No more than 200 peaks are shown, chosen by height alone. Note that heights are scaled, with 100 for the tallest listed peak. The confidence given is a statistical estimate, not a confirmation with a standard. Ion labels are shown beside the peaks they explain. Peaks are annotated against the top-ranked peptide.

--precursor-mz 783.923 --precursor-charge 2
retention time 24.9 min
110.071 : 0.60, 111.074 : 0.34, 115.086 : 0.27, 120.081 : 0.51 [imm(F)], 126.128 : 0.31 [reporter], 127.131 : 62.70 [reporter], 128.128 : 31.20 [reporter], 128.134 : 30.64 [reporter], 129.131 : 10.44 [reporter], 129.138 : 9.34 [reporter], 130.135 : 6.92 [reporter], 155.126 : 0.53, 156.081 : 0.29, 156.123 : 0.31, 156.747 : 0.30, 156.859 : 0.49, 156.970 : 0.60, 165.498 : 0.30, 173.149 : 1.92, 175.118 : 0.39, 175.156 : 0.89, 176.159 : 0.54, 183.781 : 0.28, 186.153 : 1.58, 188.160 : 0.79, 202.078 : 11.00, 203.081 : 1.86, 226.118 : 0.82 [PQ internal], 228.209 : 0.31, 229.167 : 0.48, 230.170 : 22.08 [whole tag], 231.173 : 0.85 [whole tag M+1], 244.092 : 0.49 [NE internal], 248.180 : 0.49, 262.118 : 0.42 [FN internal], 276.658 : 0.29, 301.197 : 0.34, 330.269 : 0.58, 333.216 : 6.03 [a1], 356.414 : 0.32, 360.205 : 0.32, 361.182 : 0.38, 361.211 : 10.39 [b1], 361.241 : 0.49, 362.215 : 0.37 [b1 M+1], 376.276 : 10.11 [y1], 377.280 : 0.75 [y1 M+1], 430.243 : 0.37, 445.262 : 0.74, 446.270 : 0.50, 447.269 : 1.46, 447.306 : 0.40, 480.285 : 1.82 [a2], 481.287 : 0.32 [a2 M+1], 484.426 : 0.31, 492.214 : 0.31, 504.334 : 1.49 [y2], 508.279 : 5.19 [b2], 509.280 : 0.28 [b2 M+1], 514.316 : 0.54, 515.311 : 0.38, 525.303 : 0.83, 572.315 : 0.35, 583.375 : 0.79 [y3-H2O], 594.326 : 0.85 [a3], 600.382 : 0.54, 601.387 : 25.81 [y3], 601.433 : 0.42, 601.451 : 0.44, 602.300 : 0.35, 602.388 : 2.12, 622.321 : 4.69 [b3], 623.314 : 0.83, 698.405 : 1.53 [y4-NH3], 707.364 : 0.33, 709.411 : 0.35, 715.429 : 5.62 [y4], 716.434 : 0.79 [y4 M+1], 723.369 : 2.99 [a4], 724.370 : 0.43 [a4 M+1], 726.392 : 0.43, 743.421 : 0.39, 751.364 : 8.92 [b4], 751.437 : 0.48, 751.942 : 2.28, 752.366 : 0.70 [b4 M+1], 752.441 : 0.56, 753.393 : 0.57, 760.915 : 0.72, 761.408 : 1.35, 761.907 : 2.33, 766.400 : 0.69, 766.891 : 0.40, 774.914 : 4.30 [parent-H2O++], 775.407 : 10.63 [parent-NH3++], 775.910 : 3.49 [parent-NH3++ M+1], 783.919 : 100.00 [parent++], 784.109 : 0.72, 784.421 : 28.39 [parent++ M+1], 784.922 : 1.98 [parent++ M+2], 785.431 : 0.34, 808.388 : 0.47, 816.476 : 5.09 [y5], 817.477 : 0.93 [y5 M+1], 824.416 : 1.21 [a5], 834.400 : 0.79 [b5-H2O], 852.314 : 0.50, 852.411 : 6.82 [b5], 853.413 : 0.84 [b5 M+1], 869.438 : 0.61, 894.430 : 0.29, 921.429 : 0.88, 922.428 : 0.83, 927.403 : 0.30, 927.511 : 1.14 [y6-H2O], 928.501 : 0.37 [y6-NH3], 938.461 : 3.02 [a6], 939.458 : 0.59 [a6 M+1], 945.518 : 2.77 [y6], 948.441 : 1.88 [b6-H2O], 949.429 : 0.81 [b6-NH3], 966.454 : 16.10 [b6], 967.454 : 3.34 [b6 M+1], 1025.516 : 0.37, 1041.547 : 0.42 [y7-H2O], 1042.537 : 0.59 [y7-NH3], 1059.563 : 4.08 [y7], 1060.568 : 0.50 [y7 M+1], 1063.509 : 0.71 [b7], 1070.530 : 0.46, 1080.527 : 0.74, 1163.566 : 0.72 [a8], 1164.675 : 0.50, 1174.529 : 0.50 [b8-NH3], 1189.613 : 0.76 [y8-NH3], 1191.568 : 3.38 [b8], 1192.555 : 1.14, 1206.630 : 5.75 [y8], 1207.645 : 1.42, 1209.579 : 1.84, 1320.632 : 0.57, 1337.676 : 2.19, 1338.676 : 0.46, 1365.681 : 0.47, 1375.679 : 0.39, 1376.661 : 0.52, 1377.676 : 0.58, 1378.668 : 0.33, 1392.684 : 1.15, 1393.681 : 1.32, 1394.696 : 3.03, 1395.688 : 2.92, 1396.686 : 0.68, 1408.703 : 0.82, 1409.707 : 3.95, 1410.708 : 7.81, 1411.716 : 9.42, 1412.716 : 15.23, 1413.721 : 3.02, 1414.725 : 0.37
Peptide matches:
  [+229.1629]-MFNETNPQK[+229.1629] (prob. 99%)
Molecular formula: C63[13C]8H113N15[15N]2O20S
Calculated mass: 1565.8278 Da
Bonds covered: 8 of 8
Measured neutral mass: 1565.831 Da
Cleavage: one end was not made by the enzyme
Order not fixed by the main ion series: none

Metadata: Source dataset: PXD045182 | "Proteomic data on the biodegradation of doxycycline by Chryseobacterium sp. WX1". The sample was obtained from Chryseobacterium sp. P567. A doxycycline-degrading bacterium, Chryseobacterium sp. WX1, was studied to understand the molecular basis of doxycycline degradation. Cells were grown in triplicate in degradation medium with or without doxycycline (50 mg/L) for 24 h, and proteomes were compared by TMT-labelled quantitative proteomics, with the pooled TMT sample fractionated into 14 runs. Sample details: strain: WX1; material: cells; time: 24 h; medium: doxycycline degradation medium. Peptides were generated by digestion with trypsin. The mass spectrometer used was Orbitrap Exploris 480, with HCD as the fragmentation method.